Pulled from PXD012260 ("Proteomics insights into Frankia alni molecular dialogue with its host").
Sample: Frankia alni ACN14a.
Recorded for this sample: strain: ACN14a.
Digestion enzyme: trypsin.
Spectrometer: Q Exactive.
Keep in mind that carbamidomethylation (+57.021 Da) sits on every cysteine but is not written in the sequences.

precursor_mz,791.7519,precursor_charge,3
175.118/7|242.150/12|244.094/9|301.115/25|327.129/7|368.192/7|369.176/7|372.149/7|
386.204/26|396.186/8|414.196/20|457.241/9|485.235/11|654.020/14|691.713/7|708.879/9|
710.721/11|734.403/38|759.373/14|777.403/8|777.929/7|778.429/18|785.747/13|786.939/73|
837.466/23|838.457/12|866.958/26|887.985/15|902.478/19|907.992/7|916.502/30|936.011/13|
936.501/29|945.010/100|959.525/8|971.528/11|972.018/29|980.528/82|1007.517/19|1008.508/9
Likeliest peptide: GDAGLAGGTTPPAGPGSRPVSRPAAR (confidence 90%)
Mass error: +1.2 ppm; Bond coverage: 10 of 25; Observed mass: 2372.234 Da; Residues the ladder does not order: G1-D2, P11-A25
Peak identities: [(175.118, "y1+"), (242.150, "int AGL"), (244.094, "b3+"), (301.115, "b4+"), (386.204, "a5+"), (396.186, "b5-H2O+"), (414.196, "b5+"), (457.241, "a6+"), (485.235, "b6+"), (710.721, "y23+++"), (734.403, "y24+++"), (777.929, "y16-H2O++"), (778.429, "y16-NH3++"), (785.747, "p-H2O+++"), (786.939, "y16++"), (837.466, "y17++"), (887.985, "y18++"), (907.992, "y19-NH3++"), (916.502, "y19++"), (936.011, "y20-H2O++"), (936.501, "y20-NH3++"), (945.010, "y20++"), (971.528, "y21-H2O++"), (972.018, "y21-NH3++"), (980.528, "y21++")]